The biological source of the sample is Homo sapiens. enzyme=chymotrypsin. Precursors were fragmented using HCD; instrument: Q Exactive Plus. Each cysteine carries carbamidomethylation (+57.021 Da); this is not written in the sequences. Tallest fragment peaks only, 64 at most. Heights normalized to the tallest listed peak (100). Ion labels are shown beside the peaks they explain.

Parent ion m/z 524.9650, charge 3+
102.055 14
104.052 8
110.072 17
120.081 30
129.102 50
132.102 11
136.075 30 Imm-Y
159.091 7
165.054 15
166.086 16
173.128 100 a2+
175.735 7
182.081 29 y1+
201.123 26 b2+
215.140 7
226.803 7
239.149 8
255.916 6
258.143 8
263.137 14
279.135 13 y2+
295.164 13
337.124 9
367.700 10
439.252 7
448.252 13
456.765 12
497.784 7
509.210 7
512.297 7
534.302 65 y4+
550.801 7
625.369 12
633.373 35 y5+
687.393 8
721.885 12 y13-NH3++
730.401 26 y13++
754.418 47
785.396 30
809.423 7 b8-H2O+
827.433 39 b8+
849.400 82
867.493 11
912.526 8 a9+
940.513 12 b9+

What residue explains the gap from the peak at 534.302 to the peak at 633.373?
The spacing comes out at 99.071. That corresponds to valine (V), residue mass 99.068.

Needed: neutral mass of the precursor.
Neutral mass = 3 × (m/z − 1.00728) = 1571.873 Da.

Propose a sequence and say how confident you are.
LSARIDGNLVVRPY 0.99

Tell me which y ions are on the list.
y1, y2, y4, y5 and y13.

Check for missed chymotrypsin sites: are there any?
The count is 2, after L1 and L9.

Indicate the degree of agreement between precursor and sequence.
Against the calculated m/z of 524.9667, the error is -3.3 ppm.

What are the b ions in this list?
b2, b8 and b9.